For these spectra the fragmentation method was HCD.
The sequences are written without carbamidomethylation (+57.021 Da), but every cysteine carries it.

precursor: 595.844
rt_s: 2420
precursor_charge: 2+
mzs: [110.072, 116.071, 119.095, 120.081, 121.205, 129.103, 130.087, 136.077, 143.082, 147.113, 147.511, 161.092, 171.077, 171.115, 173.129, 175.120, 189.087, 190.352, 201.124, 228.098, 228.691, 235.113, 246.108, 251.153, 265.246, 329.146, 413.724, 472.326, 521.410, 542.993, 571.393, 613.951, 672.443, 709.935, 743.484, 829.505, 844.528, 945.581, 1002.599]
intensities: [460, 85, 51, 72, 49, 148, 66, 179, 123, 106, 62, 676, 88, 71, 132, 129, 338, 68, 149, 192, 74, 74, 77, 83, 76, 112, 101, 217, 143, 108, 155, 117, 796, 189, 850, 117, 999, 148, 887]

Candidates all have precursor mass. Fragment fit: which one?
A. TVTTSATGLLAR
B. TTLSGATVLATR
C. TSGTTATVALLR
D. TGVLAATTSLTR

TSGTTATVALLR (C).

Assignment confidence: secure
Marked peaks: 161.092 -> a2, 171.077 -> b2-H2O, 171.115 -> internal VA, 173.129 -> internal TV-CO, 175.120 -> y1, 189.087 -> b2, 201.124 -> internal TV, 228.098 -> b3-H2O, 246.108 -> b3, 329.146 -> b4-H2O, 472.326 -> y4, 571.393 -> y5, 672.443 -> y6, 743.484 -> y7, 844.528 -> y8, 945.581 -> y9, 1002.599 -> y10